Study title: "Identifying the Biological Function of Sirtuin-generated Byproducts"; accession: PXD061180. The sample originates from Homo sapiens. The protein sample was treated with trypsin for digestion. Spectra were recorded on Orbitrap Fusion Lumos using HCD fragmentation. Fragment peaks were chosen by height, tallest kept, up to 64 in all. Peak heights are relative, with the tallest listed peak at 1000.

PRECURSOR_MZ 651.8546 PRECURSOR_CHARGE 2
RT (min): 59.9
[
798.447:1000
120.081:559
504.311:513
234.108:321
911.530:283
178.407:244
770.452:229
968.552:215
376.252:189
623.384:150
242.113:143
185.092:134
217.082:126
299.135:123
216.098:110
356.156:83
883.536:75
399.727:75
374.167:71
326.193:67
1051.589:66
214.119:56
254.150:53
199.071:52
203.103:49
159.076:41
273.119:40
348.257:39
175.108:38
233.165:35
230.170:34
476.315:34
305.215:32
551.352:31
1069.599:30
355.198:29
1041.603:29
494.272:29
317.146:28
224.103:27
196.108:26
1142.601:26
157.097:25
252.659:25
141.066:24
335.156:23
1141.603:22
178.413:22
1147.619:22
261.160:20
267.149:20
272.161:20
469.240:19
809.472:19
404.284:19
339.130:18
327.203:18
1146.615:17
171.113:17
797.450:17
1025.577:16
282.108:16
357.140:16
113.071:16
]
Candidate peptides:
  [TMTpro]-AQFFLGTTN	99%
Modified residues: a TMTpro tag on the N-terminus | Elemental formula: C54[13C]7H92N12[15N]2O17 | Calculated mass: 1301.6940 Da | Error: +0.5 ppm | Bonds covered: 6 of 8 | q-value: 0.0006 | From protein: Armadillo repeat-containing protein 1 (ARMC1, Q9NVT9) | Residues: 131-139 | Protein's organism: Homo sapiens | Neutral mass: 1301.695 Da
What each peak is: y2 = 234.11, y3 = 335.16, b1 = 376.25, b2 = 504.31, b4 = 798.45, b5 = 911.53, b6 = 968.55, b7 = 1069.60, y2-H2O = 216.10, y2-NH3 = 217.08, y3-H2O = 317.15, y4-H2O = 374.17, b7-H2O = 1051.59, a1 = 348.26, a2 = 476.32, a3 = 623.38, a4 = 770.45, a5 = 883.54, a7 = 1041.60, internal-GT-H2O = 141.07, internal-GT = 159.08, internal-LG = 171.11, internal-TT-CO = 175.11, internal-TT-H2O = 185.09, internal-TT = 203.10, internal-FL-CO = 233.17, internal-LGT-H2O = 254.15, internal-FL = 261.16, internal-LGT = 272.16, immonium F = 120.08, tag ion = 305.22